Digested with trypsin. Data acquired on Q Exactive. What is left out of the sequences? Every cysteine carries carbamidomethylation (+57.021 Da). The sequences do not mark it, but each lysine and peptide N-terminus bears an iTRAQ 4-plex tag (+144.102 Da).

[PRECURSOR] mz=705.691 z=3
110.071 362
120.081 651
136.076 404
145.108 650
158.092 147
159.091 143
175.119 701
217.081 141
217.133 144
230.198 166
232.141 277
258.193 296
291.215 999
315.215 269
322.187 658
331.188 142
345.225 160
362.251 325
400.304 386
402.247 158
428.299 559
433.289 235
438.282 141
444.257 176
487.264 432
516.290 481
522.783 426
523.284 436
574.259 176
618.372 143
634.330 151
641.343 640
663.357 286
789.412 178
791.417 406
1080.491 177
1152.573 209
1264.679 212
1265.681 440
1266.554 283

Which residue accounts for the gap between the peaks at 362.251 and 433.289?
The residue matching the gap of 71.038 is alanine (A), residue mass 71.037.

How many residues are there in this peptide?
Residues: 17.

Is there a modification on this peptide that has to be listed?
No modifications to list.

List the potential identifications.
  SIGNFQVFDEDTGQAAK [99%]

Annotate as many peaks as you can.
120.081 imm(F)
145.108 intact tag
232.141 b1
291.215 y1
345.225 b2
362.251 y2
402.247 b3
433.289 y3
516.290 b4
618.372 y5
663.357 b5
791.417 b6
1152.573 b9

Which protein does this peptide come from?
Desmoglein-2 (Dsg2, O55111), residues 414 to 430.

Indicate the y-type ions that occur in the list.
y1, y2, y3 and y5.

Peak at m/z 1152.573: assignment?
Identity of m/z 1152.573: b9 - the first 9 residues (SIGNFQVFD), charge 1+.